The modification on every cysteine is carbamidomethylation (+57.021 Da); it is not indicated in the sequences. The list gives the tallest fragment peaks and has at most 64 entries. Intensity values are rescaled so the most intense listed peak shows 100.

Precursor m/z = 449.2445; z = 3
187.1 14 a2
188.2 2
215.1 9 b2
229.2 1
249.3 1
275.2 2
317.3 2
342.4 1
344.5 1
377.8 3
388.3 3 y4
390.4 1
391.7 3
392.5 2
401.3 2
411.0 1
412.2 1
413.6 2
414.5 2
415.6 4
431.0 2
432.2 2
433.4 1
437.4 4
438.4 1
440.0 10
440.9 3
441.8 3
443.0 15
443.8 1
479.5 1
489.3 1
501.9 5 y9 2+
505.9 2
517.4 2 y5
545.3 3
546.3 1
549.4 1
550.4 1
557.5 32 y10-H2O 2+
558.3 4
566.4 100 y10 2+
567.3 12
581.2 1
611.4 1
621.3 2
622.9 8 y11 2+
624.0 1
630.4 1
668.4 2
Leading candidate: TLEDKELELGAK
Match probability: 99%
Precursor error: -1.5 ppm
Bonds covered: 5 of 11
Stretches of unproven order: D4-L7, L9-K12

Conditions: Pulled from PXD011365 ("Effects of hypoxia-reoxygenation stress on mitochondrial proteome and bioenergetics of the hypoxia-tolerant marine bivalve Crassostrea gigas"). Sample source (organism): Magallana gigas. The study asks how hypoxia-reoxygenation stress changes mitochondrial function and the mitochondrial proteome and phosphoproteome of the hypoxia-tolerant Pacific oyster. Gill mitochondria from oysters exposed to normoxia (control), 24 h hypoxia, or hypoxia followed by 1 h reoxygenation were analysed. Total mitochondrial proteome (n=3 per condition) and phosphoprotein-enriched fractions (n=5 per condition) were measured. Sample conditions: material: gill mitochondria; extract: phosphoprotein-enriched mitochondrial proteins. Digest: trypsin. Fragment m/z values are accurate only to about 0.5.